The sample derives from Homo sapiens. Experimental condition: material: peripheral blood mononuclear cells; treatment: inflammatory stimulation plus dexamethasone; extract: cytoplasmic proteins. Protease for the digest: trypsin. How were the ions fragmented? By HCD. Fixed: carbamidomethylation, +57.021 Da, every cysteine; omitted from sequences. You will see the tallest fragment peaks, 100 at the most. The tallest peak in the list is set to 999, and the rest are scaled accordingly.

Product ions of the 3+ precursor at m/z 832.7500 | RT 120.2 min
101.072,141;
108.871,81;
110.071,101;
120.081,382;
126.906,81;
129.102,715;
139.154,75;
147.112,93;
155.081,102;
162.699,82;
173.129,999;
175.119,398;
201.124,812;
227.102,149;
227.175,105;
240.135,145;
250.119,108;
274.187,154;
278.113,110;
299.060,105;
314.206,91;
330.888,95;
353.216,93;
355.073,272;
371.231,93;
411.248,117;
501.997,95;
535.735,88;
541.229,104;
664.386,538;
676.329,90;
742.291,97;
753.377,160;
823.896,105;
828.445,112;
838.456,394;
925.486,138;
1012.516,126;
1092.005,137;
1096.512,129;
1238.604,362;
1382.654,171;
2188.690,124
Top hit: SLLGLDSGELQSGPESSSSPGVHVR isolated at M+1 (75%); alternatively SLLGLDSGELQ[Deamidated]SGPESSSSPGVHVR (10%)
Protein: Tuberin (TSC2, P49815); Taxon: Homo sapiens; Observed mass: 2495.228 Da (M+1 peak)
Peak annotations under the best match:
  101.072 imm Q
  110.071 imm H
  155.081 internal GP
  173.129 a2
  175.119 y1
  201.124 b2
  227.102 internal PE
  227.175 internal LL
  274.187 y2
  314.206 b3
  353.216 b4-H2O
  371.231 b4
  411.248 y3
  664.386 y6
  838.456 y8
  925.486 y9
  1012.516 y10
  1238.604 y12
  1382.654 y14